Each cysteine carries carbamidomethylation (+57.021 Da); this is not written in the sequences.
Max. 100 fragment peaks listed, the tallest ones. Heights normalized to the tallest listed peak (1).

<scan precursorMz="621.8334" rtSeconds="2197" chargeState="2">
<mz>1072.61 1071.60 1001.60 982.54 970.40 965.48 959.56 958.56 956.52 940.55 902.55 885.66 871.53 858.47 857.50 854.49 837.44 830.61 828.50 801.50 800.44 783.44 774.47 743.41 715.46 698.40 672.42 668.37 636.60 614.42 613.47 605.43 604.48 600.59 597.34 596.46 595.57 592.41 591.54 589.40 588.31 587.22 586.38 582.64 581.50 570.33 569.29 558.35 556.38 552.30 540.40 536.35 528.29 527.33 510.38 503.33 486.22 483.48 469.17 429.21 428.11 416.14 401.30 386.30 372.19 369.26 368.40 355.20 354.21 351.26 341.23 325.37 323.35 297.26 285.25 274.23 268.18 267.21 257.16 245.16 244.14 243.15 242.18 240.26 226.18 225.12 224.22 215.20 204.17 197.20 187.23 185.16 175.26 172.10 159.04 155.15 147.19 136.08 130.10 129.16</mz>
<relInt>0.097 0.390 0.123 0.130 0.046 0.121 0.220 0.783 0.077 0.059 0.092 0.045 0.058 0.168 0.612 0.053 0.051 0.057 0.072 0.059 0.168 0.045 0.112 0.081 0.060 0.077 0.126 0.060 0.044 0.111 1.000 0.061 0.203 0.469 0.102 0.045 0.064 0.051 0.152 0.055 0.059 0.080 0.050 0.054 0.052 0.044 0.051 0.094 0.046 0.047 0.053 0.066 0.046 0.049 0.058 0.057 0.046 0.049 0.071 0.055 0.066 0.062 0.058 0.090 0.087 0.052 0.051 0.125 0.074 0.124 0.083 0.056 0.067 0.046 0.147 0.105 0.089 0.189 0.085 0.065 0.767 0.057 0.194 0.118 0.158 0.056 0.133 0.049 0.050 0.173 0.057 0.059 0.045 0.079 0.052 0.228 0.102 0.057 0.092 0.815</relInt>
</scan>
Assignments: y1-H2O (129.16), y1 (147.19), b1 (172.10), y2-H2O (226.18), y2 (244.14), a2 (257.16), b2-H2O (267.21), b2 (285.25), y3-NH3 (355.20), b3-NH3 (369.26), y3 (372.19), b3 (386.30), y10++ (536.35), y4 (558.35), b7-NH3 (668.37), y5 (672.42), y6 (743.41), y7-NH3 (783.44), y7 (800.44), y7 M+1 (801.50), b8-NH3 (854.49), y8 (857.50), y8 M+1 (858.47), b8 (871.53), y9-H2O (940.55), y9 (958.56), y9 M+1 (959.56), b9-NH3 (982.54), y10 (1071.60), y10 M+1 (1072.61)
Call: [+43.0058]-KLTGGANWQPK (prob. 0.90)
PTMs: carbamylation on the N-terminus; Molecular formula: C55H87N17O16; Precursor error: +0.5 ppm; Explained intensity: 47%; Neutral mass: 1241.652 Da; Residues whose order the peaks leave open: none

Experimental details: The material is from Mus musculus. Proteins were proteolysed with trypsin. MS/MS on Orbitrap Fusion ETD, fragmentation by HCD. Fragments were measured at unit resolution, so match them within 0.5 m/z.